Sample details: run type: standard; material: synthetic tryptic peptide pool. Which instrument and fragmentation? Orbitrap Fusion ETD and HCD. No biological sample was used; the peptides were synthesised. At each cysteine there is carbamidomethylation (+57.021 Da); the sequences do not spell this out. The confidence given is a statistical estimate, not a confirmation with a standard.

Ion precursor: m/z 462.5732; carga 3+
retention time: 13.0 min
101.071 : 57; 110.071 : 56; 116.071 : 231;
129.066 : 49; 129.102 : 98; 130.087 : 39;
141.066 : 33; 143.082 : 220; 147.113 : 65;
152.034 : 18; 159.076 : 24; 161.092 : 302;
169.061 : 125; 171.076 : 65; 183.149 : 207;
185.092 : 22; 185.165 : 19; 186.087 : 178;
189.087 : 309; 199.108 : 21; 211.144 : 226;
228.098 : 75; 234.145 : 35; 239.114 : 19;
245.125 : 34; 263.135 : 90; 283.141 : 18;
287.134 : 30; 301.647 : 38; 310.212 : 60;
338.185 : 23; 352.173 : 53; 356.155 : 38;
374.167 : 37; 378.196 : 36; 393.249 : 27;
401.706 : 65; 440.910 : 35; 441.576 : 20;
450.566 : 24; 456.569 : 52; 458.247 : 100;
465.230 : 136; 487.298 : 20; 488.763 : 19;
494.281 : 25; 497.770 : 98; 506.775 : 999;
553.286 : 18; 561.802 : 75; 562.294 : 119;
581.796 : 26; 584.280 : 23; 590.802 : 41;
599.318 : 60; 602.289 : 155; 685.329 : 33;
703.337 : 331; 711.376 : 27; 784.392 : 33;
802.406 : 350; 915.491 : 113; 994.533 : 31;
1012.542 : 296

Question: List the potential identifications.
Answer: STGQPLVTHSGSSK
Match probability: 0.99
Alternative assignments: none close

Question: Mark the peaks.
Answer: immonium Q at 101.071; immonium H at 110.071; y1-18 at 129.102; y1-17 at 130.087; int TG-18 at 141.066; y1 at 147.113; int TG at 159.076; y3(2+) at 161.092; b2-18 at 171.076; int PL-28 at 183.149; int GQ at 186.087; b2 at 189.087; int PL at 211.144; b3-18 at 228.098; y2 at 234.145; int TH at 239.114; int GQP at 283.141; int TGQ at 287.134; y6(2+) at 301.647; int PLV at 310.212; int VTH at 338.185; y7(2+) at 352.173; b4-18 at 356.155; b4 at 374.167; y4 at 378.196; y8(2+) at 401.706; parent-18(3+) at 456.569; y9(2+) at 458.247; y5 at 465.230; y10-18(2+) at 497.770; y10(2+) at 506.775; y11-18(2+) at 561.802; y11-17(2+) at 562.294; y6-18 at 584.280; y12-17(2+) at 590.802; y12(2+) at 599.318; y6 at 602.289; y7-18 at 685.329; y7 at 703.337; y8 at 802.406; y9 at 915.491; y10-18 at 994.533; y10 at 1012.542

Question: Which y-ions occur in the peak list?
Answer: y1, y2, y3, y4, y5, y6, y7, y8, y9, y10 and y12.